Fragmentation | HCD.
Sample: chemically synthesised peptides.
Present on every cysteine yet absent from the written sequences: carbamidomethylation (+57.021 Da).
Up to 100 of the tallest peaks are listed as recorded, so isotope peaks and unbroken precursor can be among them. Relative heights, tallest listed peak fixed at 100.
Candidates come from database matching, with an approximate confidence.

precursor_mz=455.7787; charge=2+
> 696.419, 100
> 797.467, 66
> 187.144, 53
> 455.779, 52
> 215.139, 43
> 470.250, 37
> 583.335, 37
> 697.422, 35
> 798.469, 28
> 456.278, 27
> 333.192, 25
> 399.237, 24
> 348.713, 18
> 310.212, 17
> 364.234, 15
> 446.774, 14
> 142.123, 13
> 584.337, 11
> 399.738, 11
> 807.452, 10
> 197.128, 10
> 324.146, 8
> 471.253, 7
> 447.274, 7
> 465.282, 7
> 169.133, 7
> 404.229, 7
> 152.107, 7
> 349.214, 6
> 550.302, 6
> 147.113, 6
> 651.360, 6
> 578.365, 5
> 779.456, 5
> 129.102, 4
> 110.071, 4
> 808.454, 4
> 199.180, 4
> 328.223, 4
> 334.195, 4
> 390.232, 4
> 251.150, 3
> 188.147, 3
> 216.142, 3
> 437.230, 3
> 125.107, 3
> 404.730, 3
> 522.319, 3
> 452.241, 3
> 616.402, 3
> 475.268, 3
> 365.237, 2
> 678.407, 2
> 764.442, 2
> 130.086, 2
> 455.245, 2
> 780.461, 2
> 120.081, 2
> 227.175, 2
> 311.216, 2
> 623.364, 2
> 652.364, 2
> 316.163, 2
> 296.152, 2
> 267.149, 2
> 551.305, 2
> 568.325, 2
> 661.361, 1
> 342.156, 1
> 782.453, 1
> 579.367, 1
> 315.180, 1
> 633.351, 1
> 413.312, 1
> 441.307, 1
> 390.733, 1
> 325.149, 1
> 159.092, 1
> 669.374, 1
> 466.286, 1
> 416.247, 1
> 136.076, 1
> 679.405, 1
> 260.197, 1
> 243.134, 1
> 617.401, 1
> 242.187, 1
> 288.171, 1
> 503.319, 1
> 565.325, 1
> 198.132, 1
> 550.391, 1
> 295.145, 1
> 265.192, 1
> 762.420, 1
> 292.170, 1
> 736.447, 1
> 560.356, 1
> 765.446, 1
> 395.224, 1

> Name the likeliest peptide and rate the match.
LTLIHWK
ID confidence: 99%

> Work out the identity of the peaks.
147.11 (y1+); 333.19 (y2+); 470.25 (y3+); 583.34 (y4+); 292.17 (y4++); 696.42 (y5+); 348.71 (y5++); 797.47 (y6+); 399.24 (y6++); 215.14 (b2+); 328.22 (b3+); 441.31 (b4+); 578.37 (b5+); 764.44 (b6+); 129.10 (y1-H2O+); 130.09 (y1-NH3+); 315.18 (y2-H2O+); 316.16 (y2-NH3+); 452.24 (y3-H2O+); 565.33 (y4-H2O+); 779.46 (y6-H2O+); 390.23 (y6-H2O++); 197.13 (b2-H2O+); 310.21 (b3-H2O+); 560.36 (b5-H2O+); 187.14 (a2+); 413.31 (a4+); 736.45 (a6+); 446.77 (precursor-H2O++); 455.78 (precursor++); 199.18 (internal-LI-CO); 227.18 (internal-LI); 251.15 (internal-IH); 296.15 (internal-HW-CO); 324.15 (internal-HW); 364.23 (internal-LIH); 437.23 (internal-IHW); 465.28 (internal-TLIH); 110.07 (H immonium); 159.09 (W immonium); 188.15 (a2+ M+1); 198.13 (b2-H2O+ M+1); 216.14 (b2+ M+1); 311.22 (b3-H2O+ M+1); 325.15 (internal-HW M+1); 334.20 (y2+ M+1); 349.21 (y5++ M+1); 365.24 (internal-LIH M+1); 390.73 (y6-H2O++ M+1); 399.74 (y6++ M+1); 447.27 (precursor-H2O++ M+1); 456.28 (precursor++ M+1); 466.29 (internal-TLIH M+1); 471.25 (y3+ M+1); 579.37 (b5+ M+1); 584.34 (y4+ M+1); 697.42 (y5+ M+1); 765.45 (b6+ M+1); 780.46 (y6-H2O+ M+1); 798.47 (y6+ M+1)

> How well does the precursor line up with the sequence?
Taking 455.7791 as the calculated m/z, the error equals -0.9 ppm.

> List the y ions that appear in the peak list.
y1, y2, y3, y4, y5 and y6.